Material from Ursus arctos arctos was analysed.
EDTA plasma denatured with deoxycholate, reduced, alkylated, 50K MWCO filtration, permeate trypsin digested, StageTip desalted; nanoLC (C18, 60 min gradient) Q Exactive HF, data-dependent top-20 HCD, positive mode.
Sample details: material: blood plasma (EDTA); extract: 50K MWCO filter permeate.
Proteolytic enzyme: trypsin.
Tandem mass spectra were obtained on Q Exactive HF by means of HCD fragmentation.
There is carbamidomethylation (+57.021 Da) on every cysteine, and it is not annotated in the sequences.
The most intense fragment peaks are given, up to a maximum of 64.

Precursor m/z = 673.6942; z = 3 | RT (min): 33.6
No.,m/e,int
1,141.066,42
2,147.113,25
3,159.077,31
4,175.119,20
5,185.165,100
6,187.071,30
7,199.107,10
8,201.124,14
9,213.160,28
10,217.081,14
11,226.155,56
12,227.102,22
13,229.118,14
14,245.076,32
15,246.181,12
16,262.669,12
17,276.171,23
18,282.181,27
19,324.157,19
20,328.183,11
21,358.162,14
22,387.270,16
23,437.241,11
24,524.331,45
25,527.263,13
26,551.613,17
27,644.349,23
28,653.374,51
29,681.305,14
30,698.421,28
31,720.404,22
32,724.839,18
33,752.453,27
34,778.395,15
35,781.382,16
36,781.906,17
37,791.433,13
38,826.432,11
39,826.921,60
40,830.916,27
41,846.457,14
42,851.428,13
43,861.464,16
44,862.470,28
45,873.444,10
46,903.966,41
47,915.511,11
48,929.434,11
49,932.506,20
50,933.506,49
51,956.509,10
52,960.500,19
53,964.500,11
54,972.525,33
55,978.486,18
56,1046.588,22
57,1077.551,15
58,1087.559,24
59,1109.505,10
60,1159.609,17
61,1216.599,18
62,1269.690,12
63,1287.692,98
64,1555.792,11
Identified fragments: 147.11: y1 | 185.17: a2 | 213.16: b2 | 246.18: y2 | 328.18: b3 | 358.16: int LDE | 644.35: y11(2+) | 698.42: y6 | 830.92: b14(2+) | 846.46: y14(2+) | 903.97: y15(2+) | 960.50: y16(2+) | 978.49: y8 | 1077.55: y9 | 1269.69: y11-H2O | 1287.69: y11
Assignment: VLDEFKPLVEEPQNLVK and a sodium ion in place of a proton (+21.982 Da), position not fixed by the fragments - 0.90
Observed mass: 2018.061 Da